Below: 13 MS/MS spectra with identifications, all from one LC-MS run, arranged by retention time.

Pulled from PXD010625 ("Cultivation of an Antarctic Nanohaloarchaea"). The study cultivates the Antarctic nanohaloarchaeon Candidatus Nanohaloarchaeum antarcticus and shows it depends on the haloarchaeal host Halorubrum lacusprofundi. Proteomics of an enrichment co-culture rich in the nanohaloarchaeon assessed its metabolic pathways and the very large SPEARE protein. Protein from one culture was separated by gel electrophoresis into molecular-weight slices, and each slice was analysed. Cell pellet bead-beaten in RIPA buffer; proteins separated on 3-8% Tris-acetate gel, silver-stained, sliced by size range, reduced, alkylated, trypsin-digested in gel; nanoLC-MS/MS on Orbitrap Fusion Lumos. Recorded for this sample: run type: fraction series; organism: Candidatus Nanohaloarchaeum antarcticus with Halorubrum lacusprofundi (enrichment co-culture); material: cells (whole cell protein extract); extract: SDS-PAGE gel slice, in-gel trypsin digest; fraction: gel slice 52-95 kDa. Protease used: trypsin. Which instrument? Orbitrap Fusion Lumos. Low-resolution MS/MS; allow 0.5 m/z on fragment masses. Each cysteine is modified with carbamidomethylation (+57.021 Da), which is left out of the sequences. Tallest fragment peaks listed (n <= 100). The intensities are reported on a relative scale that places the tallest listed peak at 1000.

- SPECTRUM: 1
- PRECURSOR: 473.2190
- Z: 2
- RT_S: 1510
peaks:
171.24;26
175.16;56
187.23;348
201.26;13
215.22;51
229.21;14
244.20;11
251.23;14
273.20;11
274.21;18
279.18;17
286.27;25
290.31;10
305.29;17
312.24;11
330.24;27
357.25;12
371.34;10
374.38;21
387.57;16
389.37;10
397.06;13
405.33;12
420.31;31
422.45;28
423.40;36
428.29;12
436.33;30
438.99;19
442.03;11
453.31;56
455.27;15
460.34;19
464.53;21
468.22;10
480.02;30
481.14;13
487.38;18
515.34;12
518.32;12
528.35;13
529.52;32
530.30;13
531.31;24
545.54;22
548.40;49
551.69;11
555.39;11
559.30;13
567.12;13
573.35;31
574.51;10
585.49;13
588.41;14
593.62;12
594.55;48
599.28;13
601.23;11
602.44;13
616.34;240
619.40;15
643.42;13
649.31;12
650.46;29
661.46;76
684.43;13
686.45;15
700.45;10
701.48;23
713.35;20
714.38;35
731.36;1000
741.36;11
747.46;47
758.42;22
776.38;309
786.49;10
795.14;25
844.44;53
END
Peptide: TIDYYDR, probability 99%
Chemical formula: C42H60N10O15
Calculated mass: 944.4240 Da
Precursor error: -0.5 ppm
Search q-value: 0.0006
Measured neutral mass: 944.423 Da
Fragment annotation:
175.16 y1
453.31 y3
616.34 y4
731.36 y5
844.44 y6
215.22 b2
330.24 b3
436.33 y3-NH3
713.35 y5-H2O
714.38 y5-NH3
187.23 a2

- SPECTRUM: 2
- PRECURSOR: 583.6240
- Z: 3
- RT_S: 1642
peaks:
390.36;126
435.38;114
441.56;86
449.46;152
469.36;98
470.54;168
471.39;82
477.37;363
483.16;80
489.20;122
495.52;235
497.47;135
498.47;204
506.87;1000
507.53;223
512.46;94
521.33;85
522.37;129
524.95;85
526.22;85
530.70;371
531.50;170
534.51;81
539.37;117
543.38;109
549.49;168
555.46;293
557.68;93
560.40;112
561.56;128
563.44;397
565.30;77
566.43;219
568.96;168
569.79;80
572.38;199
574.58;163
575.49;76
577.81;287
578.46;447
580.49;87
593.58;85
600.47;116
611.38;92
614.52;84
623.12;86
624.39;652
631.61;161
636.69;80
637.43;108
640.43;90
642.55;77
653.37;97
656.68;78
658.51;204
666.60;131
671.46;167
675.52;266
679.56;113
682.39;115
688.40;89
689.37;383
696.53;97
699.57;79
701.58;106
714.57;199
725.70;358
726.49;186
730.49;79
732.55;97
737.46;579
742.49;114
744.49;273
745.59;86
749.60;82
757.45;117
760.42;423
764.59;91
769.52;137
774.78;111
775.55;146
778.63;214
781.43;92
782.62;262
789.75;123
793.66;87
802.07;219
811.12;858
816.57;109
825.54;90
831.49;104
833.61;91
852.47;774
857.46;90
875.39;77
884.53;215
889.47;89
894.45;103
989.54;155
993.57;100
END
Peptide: KGLTSSDAHDLFSGTGR, probability 99%
Chemical formula: C73H117N23O27
Calculated mass: 1747.8489 Da
Precursor error: +0.7 ppm
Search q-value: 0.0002
Measured neutral mass: 1747.850 Da
Fragment annotation:
477.37 y5
624.39 y6
737.46 y7
852.47 y8
989.54 y9
495.52 y9++
530.70 y10++
675.52 y13++
725.70 y14++
782.62 y15++
811.12 y16++
689.37 b7
760.42 b8
449.46 b9++
506.87 b10++
563.44 b11++
469.36 b5-H2O

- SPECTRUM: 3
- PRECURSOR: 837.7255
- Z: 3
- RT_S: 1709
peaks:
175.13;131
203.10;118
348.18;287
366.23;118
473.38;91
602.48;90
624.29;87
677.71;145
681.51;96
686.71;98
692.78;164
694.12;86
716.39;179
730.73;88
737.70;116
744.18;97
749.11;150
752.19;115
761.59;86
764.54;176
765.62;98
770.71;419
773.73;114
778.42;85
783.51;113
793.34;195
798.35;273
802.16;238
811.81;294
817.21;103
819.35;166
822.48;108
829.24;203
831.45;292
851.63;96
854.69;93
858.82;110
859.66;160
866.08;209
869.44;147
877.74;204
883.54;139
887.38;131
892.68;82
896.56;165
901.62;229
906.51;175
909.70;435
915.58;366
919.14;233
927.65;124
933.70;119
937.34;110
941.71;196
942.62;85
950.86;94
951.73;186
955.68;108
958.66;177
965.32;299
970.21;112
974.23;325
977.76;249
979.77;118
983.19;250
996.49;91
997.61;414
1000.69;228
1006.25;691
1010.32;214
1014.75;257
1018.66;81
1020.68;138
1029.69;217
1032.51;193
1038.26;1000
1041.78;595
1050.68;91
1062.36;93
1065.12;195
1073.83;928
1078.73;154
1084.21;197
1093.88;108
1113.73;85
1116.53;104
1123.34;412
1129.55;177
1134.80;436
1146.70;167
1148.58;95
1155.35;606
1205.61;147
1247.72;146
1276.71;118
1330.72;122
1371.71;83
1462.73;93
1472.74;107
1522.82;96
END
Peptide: TTYAGAETGHQM[Oxidation]LHTMYEQVVK, probability 99%
Chemical formula: C108H167N29O36S2
Calculated mass: 2510.1570 Da
Precursor error: -0.9 ppm
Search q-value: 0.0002
Measured neutral mass: 2510.155 Da
Fragment annotation:
473.38 y4
602.48 y5
896.56 y7
997.61 y8
1134.80 y9
1247.72 y10
1522.82 y12
858.82 y14++
909.70 y15++
974.23 y16++
1038.26 y18++
1073.83 y19++
1155.35 y20++
770.71 y20+++
1205.61 y21++
203.10 b2
366.23 b3
694.12 b7
955.68 b17++
1084.21 b19++
1116.53 y9-H2O
348.18 b3-H2O
175.13 a2

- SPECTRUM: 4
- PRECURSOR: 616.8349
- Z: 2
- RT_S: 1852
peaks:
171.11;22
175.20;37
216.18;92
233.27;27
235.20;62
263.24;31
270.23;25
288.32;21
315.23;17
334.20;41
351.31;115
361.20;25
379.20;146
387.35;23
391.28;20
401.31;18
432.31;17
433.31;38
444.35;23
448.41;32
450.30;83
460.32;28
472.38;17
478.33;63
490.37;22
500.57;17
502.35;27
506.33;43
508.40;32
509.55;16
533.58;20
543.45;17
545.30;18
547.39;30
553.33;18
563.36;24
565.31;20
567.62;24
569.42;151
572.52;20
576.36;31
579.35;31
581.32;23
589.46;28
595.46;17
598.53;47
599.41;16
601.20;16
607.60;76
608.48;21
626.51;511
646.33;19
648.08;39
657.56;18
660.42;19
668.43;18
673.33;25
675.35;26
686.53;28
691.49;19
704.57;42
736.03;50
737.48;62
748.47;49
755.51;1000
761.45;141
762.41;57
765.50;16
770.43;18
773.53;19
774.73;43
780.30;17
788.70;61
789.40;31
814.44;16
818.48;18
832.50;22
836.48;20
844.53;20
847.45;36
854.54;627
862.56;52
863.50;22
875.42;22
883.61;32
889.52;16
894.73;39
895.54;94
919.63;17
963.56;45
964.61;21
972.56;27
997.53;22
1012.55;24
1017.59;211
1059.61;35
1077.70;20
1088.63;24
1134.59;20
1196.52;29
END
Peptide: SGAYVEGPALIR, probability 99%
Chemical formula: C55H89N15O17
Calculated mass: 1231.6561 Da
Precursor error: -0.7 ppm
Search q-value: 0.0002
Measured neutral mass: 1231.655 Da
Fragment annotation:
175.20 y1
288.32 y2
401.31 y3
472.38 y4
569.42 y5
626.51 y6
755.51 y7
854.54 y8
1017.59 y9
1088.63 y10
216.18 b3
379.20 b4
478.33 b5
761.45 b8
832.50 b9
270.23 y2-H2O
737.48 y7-H2O
836.48 y8-H2O
361.20 b4-H2O
460.32 b5-H2O
351.31 a4
450.30 a5
579.35 a6
762.41 b8 M+1

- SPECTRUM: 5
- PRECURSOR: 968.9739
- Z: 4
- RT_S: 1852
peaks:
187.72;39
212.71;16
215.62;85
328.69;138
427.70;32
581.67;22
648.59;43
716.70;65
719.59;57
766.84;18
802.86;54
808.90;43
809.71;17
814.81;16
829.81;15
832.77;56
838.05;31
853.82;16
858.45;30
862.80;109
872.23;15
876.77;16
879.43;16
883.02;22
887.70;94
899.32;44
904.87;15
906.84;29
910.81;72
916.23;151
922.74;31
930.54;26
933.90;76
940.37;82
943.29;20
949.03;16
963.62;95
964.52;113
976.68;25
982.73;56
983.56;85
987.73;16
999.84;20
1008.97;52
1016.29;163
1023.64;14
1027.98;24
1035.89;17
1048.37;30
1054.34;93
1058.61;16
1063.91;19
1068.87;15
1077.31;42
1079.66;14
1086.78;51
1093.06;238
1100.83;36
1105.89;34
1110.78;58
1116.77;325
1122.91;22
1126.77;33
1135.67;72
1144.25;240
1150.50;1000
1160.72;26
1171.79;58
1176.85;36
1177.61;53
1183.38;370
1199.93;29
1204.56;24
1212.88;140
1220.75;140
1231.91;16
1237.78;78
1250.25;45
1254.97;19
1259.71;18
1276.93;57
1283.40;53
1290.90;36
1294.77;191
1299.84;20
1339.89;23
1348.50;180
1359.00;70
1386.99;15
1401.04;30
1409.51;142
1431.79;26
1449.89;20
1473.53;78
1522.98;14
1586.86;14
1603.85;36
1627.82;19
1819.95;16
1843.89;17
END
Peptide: DVLVTADDVKTYEHPRVDTDATHGSGCTLASAITTR, probability 99%
Chemical formula: C162H262N48O60S
Calculated mass: 3871.8647 Da
Precursor error: +0.5 ppm
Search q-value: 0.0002
Measured neutral mass: 3871.866 Da
Fragment annotation:
648.59 y6
719.59 y7
832.77 y8
1150.50 y11
1237.78 y12
1294.77 y13
1603.85 y16
1819.95 y18
1144.25 y22++
1359.00 y25++
1409.51 y26++
1473.53 y27++
982.73 y27+++
1054.34 y29+++
1449.89 b13
1027.98 b18++
1126.77 b20-H2O++
1212.88 y23++ or b22-H2O++
1220.75 y12-NH3 or y34+++
964.52 precursor-H2O++++

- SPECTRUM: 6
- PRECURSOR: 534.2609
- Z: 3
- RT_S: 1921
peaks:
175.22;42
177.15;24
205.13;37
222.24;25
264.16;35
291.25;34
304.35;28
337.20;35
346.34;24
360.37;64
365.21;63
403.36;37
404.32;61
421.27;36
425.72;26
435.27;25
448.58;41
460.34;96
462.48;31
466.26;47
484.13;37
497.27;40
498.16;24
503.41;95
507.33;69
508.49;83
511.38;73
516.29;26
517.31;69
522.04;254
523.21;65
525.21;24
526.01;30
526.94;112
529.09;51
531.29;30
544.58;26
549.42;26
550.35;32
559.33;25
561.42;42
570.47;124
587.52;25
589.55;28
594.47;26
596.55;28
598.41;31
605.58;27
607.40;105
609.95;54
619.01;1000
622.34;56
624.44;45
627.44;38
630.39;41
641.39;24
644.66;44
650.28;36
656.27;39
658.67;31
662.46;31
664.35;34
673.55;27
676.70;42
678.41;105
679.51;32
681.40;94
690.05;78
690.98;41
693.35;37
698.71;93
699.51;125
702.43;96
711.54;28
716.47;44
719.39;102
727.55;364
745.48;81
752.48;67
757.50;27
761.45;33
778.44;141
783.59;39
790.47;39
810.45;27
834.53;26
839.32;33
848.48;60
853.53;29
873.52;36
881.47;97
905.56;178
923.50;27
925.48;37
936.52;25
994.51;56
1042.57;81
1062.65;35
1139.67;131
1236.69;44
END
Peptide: FGCPPHGGLAFGLDR, probability 99%
Chemical formula: C72H105N21O19S
Calculated mass: 1599.7616 Da
Precursor error: -0.5 ppm
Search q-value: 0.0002
Measured neutral mass: 1599.761 Da
Fragment annotation:
175.22 y1
403.36 y3
460.34 y4
607.40 y5
678.41 y6
848.48 y8
905.56 y9
1042.57 y10
522.04 y10++
1139.67 y11
570.47 y11++
1236.69 y12
619.01 y12++
698.71 y13++
727.55 y14++
205.13 b2
365.21 b3
559.33 b5
810.45 b8
923.50 b9
994.51 b10
177.15 a2
337.20 a3
679.51 y6 M+1

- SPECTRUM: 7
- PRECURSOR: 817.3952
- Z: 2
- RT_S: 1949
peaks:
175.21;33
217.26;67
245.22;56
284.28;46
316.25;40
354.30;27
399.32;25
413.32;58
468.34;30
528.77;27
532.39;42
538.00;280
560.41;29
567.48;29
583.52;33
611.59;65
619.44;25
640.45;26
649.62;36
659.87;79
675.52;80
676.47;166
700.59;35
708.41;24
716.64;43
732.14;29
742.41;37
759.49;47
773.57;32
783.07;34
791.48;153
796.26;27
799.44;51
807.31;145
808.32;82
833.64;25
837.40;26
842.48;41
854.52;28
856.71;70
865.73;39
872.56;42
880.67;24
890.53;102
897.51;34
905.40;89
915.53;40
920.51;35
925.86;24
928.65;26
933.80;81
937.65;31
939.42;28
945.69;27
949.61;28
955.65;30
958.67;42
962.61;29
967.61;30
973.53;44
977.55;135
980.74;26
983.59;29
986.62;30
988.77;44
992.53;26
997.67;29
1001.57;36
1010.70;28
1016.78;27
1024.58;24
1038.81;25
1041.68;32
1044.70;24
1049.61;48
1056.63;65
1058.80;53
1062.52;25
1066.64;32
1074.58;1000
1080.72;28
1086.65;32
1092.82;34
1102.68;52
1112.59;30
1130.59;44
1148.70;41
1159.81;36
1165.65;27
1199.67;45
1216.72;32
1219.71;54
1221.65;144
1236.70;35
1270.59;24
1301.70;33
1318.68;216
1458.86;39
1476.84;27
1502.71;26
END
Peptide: SDLPFPSVDGSAQSAR, probability 99%
Chemical formula: C69H108N20O26
Calculated mass: 1632.7744 Da
Precursor error: +0.9 ppm
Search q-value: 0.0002
Measured neutral mass: 1632.776 Da
Fragment annotation:
619.44 y6
676.47 y7
791.48 y8
890.53 y9
977.55 y10
1074.58 y11
538.00 y11++
1221.65 y12
1318.68 y13
413.32 b4
560.41 b5
958.67 b9
1102.68 b11
872.56 y9-H2O
1056.63 y11-H2O

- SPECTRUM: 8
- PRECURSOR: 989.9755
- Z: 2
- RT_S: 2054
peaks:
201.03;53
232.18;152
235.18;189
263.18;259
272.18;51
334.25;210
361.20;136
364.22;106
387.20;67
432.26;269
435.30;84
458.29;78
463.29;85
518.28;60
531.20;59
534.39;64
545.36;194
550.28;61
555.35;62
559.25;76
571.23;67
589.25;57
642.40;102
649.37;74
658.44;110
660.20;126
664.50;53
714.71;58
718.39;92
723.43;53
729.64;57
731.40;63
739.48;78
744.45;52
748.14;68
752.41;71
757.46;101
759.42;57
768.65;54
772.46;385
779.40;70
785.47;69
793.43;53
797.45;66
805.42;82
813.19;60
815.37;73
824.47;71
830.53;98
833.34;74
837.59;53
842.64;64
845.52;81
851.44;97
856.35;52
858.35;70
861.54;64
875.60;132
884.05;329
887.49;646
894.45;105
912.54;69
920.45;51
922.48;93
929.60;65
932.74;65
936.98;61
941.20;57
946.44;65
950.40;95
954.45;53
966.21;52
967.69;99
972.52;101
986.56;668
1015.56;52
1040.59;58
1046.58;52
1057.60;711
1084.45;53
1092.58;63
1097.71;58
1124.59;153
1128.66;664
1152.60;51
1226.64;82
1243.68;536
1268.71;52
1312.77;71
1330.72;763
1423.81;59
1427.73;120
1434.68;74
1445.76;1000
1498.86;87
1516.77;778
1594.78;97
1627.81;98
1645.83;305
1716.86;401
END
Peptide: VYAEADSDAAVDNLLAEGR, probability 99%
Chemical formula: C83H131N23O33
Calculated mass: 1977.9280 Da
Precursor error: +4.3 ppm
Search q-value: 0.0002
Measured neutral mass: 1977.936 Da
Fragment annotation:
232.18 y2
361.20 y3
432.26 y4
545.36 y5
658.44 y6
772.46 y7
887.49 y8
986.56 y9
1057.60 y10
1128.66 y11
1243.68 y12
1330.72 y13
1445.76 y14
723.43 y14++
1516.77 y15
1645.83 y16
1716.86 y17
263.18 b2
334.25 b3
463.29 b4
534.39 b5
649.37 b6
851.44 b8
922.48 b9
1092.58 b11
1434.68 b14
1040.59 y10-NH3
1226.64 y12-NH3
1312.77 y13-H2O
1427.73 y14-H2O
1627.81 y16-H2O
718.39 b7-H2O
833.34 b8-H2O
235.18 a2
435.30 a4
894.45 a9

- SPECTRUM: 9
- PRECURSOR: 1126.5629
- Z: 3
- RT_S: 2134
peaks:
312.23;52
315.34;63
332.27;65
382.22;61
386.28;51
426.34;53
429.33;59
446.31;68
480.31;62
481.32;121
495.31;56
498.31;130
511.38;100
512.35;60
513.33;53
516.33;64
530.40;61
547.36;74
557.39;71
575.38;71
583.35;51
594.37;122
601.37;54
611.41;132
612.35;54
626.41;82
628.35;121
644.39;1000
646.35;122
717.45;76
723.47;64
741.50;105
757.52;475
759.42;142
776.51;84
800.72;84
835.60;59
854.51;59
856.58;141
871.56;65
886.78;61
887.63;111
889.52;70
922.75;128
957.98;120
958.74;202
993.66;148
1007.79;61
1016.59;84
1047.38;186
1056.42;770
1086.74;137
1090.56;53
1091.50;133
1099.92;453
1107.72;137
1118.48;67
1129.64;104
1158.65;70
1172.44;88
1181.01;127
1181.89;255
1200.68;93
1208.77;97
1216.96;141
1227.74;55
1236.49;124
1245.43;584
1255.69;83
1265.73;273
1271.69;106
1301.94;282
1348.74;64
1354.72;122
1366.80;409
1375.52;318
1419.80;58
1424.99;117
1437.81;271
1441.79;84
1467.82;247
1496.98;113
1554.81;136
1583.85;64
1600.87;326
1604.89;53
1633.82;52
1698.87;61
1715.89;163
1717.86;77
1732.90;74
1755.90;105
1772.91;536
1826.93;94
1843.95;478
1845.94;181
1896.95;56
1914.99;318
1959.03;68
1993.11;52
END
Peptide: ISNAGSVFLGAYSPVAAGDYATGTNHVLPTNGGAK, probability 99%
Chemical formula: C149H229N41O49
Calculated mass: 3376.6688 Da
Precursor error: -0.6 ppm
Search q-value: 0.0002
Measured neutral mass: 3376.667 Da
Fragment annotation:
332.27 y4
446.31 y5
547.36 y6
644.39 y7
757.52 y8
856.58 y9
993.66 y10
1107.72 y11
1208.77 y12
1265.73 y13
1366.80 y14
1437.81 y15
1600.87 y16
1715.89 y17
1772.91 y18
1843.95 y19
922.75 y19++
1914.99 y20
957.98 y20++
1007.79 y21++
1056.42 y22++
1099.92 y23++
1181.01 y24++
1216.96 y25++
1245.43 y26++
1301.94 y27++
1375.52 y28++
1424.99 y29++
1496.98 y31++
386.28 b4
776.51 b8
889.52 b9
626.41 y7-H2O
1348.74 y14-H2O
1419.80 y15-H2O
1583.85 y16-NH3
1698.87 y17-NH3
1755.90 y18-NH3
1826.93 y19-NH3
1896.95 y20-H2O
426.34 b5-NH3
611.41 b7-H2O
759.42 b8-NH3
871.56 b9-H2O
601.37 a7

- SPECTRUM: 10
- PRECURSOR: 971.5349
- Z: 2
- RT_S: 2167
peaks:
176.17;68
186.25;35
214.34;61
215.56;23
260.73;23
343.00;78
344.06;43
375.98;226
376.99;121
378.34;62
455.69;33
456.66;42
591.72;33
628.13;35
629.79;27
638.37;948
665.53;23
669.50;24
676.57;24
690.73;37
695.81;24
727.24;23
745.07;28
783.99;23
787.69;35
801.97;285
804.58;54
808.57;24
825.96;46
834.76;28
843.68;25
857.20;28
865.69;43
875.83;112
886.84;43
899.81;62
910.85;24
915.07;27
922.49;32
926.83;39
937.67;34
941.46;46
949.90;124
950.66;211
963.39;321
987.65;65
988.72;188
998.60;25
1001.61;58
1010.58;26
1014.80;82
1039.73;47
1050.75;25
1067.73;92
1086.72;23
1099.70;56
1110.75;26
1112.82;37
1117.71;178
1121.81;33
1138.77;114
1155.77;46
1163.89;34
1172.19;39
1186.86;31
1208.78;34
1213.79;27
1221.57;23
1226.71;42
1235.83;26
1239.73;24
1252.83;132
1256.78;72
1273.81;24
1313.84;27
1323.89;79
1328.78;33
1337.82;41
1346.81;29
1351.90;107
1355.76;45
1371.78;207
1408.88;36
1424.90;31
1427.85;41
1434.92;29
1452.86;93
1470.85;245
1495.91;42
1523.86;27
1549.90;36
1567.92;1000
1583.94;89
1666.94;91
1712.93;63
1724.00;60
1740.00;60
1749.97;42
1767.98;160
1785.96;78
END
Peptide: VLEIVDRELANVTDVTR, probability 99%
Chemical formula: C83H144N24O29
Calculated mass: 1941.0531 Da
Precursor error: +1.1 ppm
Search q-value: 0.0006
Measured neutral mass: 1941.055 Da
Fragment annotation:
804.58 y7
988.72 y9
1117.71 y10
1273.81 y11
865.69 y15++
669.50 b6
1067.73 b9
1138.77 b10
1252.83 b11
1351.90 b12
1452.86 b13
1567.92 b14
1666.94 b15
1767.98 b16
1099.70 y10-H2O
1256.78 y11-NH3
1371.78 y12-NH3
1470.85 y13-NH3
1583.94 y14-NH3
1712.93 y15-NH3
808.57 b7-NH3
937.67 b8-NH3
1050.75 b9-NH3
1121.81 b10-NH3
1235.83 b11-NH3
1434.92 b13-H2O
1549.90 b14-H2O
1749.97 b16-H2O
1039.73 a9
1110.75 a10
1323.89 a12
1424.90 a13

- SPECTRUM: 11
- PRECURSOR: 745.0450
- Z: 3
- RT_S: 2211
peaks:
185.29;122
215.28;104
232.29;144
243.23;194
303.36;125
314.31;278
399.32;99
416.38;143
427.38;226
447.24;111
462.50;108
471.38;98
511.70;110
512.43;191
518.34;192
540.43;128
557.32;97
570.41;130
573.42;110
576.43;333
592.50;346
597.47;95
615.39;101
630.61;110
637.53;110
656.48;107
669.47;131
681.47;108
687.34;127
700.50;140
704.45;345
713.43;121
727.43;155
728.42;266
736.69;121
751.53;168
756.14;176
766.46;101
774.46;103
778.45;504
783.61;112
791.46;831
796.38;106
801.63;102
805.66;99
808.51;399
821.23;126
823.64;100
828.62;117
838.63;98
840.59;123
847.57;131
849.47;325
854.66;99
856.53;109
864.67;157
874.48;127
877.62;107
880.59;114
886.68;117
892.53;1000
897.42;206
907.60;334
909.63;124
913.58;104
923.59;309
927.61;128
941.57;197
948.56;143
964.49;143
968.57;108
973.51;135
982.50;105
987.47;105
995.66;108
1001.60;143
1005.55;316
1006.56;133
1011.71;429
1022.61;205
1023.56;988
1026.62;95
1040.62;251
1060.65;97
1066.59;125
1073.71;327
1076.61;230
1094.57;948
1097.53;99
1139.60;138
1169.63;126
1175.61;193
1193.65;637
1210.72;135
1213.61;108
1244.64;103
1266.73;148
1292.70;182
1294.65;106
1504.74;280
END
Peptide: IEALIENGTVVAMTSQCLAGR, probability 99%
Chemical formula: C93H161N27O32S2
Calculated mass: 2232.1242 Da
Precursor error: -5.0 ppm
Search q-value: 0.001
Measured neutral mass: 2232.113 Da
Fragment annotation:
232.29 y2
303.36 y3
416.38 y4
576.43 y5
704.45 y6
791.46 y7
892.53 y8
1023.56 y9
1094.57 y10
1193.65 y11
1292.70 y12
847.57 y16++
1060.65 y20++
243.23 b2
314.31 b3
427.38 b4
540.43 b5
669.47 b6
840.59 b8
941.57 b9
1040.62 b10
570.41 b11++
1210.72 b12
909.63 b17++
1001.60 b19++
874.48 y8-H2O
1005.55 y9-H2O
766.46 b7-NH3
923.59 b9-H2O
1022.61 b10-H2O
913.58 a9
215.28 a2 or y2-NH3
399.32 y4-NH3 or a4

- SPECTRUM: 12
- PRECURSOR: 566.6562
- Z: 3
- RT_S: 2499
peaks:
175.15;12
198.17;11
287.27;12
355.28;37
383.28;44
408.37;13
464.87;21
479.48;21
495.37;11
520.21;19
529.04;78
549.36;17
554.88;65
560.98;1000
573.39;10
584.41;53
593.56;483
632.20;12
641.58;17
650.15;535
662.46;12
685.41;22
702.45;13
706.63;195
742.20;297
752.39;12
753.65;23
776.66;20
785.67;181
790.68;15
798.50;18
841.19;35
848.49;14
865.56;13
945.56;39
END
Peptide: QSALIEQLIEELRR, probability 99%
Chemical formula: C73H128N22O24
Calculated mass: 1696.9472 Da
Precursor error: -0.2 ppm
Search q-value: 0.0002
Measured neutral mass: 1696.947 Da
Fragment annotation:
464.87 y7++
529.04 y8++
593.56 y9++
650.15 y10++
706.63 y11++
742.20 y12++
785.67 y13++
685.41 y5-NH3
584.41 y9-H2O++
776.66 y13-H2O++
383.28 b4-NH3
753.65 b13-H2O++
560.98 precursor-H2O+++

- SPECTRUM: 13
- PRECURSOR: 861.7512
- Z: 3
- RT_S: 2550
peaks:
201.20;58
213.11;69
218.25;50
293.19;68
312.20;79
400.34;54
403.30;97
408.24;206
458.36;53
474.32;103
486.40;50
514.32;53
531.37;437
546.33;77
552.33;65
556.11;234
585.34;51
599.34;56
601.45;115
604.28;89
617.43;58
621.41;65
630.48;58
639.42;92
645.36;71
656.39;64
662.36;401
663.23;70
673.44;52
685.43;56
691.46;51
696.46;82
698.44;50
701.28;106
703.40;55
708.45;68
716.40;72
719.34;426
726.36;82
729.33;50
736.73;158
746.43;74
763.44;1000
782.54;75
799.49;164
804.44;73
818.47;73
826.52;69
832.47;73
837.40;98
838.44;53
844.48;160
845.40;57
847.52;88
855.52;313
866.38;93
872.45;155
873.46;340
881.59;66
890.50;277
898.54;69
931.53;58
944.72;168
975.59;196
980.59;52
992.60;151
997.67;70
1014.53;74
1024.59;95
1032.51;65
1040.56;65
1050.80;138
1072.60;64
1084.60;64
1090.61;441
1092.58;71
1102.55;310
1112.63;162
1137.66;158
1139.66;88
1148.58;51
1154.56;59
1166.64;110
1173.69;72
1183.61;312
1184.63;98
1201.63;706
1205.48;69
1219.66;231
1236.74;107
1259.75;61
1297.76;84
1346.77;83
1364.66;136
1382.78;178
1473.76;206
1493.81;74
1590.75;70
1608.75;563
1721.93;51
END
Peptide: GLGLNNSSFPDVYEDIVTMGANAAK, probability 99%
Chemical formula: C112H175N29O39S
Calculated mass: 2582.2323 Da
Precursor error: -0.2 ppm
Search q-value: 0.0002
Measured neutral mass: 2582.232 Da
Fragment annotation:
218.25 y2
403.30 y4
474.32 y5
531.37 y6
662.36 y7
763.44 y8
975.59 y10
1090.61 y11
1219.66 y12
1382.78 y13
847.52 y16++
656.39 b7
890.50 b9
1102.55 b11
1201.63 b12
1364.66 b13
1493.81 b14
1608.75 b15
1721.93 b16
1183.61 b23++
201.20 y2-NH3
514.32 y6-NH3
645.36 y7-NH3
746.43 y8-NH3
844.48 y9-H2O
1072.60 y11-H2O
552.33 b6-NH3
639.42 b7-NH3
726.36 b8-NH3
872.45 b9-H2O
873.46 b9-NH3
1084.60 b11-H2O
1346.77 b13-H2O
1590.75 b15-H2O
601.45 b12++ or y12-H2O++
663.23 y7 M+1
845.40 y9-H2O M+1